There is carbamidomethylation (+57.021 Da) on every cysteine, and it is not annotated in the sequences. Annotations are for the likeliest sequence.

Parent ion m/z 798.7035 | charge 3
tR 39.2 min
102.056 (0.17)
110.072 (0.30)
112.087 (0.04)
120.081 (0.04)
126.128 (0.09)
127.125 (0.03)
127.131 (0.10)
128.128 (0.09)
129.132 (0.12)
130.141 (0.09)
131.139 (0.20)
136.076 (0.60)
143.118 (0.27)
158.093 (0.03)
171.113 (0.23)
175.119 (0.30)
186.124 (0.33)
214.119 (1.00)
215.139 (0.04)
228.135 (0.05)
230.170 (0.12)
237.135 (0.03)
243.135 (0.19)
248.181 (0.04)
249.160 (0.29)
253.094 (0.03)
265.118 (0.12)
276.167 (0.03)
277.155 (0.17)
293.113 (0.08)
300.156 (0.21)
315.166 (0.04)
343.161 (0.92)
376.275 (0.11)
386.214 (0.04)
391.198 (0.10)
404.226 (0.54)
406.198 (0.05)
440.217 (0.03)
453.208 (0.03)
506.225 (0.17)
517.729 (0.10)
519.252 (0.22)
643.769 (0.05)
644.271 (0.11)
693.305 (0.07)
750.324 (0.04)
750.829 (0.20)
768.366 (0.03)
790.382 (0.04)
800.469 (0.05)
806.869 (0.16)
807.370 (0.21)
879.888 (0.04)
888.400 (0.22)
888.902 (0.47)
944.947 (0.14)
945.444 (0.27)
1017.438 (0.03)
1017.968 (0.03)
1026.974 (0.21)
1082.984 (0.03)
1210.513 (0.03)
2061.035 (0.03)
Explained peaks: y1 175.119, y2 276.167, y3 404.226, y4 519.252, y6 790.382, y7++ 453.208, y8++ 517.729, y10++ 643.769, y11++ 693.305, y12++ 750.324, y13++ 806.869, y14++ 888.400, y15++ 944.947, b2 214.119, b3 343.161, b4 506.225, y1-NH3 158.093, y3-H2O 386.214, y14-NH3++ 879.888, y16-NH3++ 1017.968, a2 186.124, a3 315.166, internal-LE-CO 215.139, internal-LN 228.135, internal-VH 237.135, internal-LE 243.135, internal-YL-CO 249.160, internal-HD 253.094, internal-EY-CO 265.118, internal-YL 277.155, internal-EY 293.113, internal-YLN 391.198, internal-LEY 406.198, internal-YLY 440.217, E immonium 102.056, H immonium 110.072, R-NH3 immonium 112.087, Y immonium 136.076, y13++ 13C 807.370, y15++ 13C 945.444
Candidates, best first:
1. (+43.01)-GLEYLYLNVHDEDRDDQTR | 0.99
Molecular formula: C101H152N30O38 | Theoretical neutral mass: 2393.0884 Da | Error: +0.1 ppm | Protein match: Cytoplasmic dynein 1 light intermediate chain 1 (DYNC1LI1, Q9Y6G9) | Position in protein: 98-116 | Observed mass: 2393.089 Da | Order not shown by the fragments: G1-L2, H10-D11, R14-D15

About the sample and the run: Organism: Homo sapiens. For digestion, trypsin was used. Frag. method: HCD.